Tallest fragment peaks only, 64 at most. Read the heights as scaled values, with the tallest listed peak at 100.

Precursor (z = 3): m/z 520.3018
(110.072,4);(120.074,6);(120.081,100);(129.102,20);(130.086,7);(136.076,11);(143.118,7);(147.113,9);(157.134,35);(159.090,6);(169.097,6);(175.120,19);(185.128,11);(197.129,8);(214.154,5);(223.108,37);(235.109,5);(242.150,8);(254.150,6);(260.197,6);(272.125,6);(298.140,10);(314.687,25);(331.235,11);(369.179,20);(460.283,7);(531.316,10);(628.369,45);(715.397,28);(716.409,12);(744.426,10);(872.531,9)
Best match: ALQLGTLFSPAEALK - very strong, 99%
Theoretical neutral mass: 1557.8766 Da
Precursor error: +4.4 ppm
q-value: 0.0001
Protein: Enoyl-CoA delta isomerase 1, mitochondrial (Eci1, P42125)
Species: Mus musculus
Explained peaks:
imm(F): 120.081
y6+: 628.369
a2+: 157.134
y7+: 715.397
y6++: 314.687
internal PAEA: 369.179
y1-H2O+: 129.102
y3+: 331.235
b2+: 185.128
y14++: 744.426
internal PAE: 298.140
y5+: 531.316
y1+: 147.113
internal LQ: 242.150
y1-NH3+: 130.086
y4+: 460.283
internal AEA: 272.125
y2+: 260.197
internal PA: 169.097
internal LQ-CO: 214.154
internal FS: 235.109

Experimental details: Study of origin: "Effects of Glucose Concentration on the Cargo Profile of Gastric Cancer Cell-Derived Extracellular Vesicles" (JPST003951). Species of origin: Mus musculus. The sample: strain: GAN-KP gastric cancer cells; material: extracellular vesicles from conditioned medium. The enzyme used for digestion was trypsin. Measurements were performed with Q Exactive as the instrument.